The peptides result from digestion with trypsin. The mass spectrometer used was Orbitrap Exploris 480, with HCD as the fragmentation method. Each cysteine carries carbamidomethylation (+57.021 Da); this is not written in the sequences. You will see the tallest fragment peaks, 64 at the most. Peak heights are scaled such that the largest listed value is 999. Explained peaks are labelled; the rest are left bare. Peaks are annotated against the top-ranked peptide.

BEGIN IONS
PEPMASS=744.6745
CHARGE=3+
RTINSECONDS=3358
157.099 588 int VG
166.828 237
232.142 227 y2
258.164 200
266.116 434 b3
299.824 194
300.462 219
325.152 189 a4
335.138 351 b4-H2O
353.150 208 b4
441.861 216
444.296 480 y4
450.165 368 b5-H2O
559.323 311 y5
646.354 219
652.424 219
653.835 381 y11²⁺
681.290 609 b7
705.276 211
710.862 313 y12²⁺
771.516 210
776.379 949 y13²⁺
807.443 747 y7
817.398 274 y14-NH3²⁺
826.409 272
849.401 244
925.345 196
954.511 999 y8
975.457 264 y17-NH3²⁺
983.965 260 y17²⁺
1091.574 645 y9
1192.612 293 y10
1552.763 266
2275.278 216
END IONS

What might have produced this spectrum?
[-17.0265]-QGPSDNVMNNTHFTFDLVGR
Match confidence: confident
Alternatives: none

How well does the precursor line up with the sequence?
Computed m/z 744.6761, giving -2.2 ppm error.

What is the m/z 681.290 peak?
The annotation at m/z 681.290 is b7, which stands for the first 7 residues (QGPSDNV), charge 1+.

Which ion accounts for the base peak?
Assignment for m/z 954.511: y8, i.e. the last 8 residues (FTFDLVGR), charge 1+.

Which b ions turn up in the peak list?
b3, b4 and b7.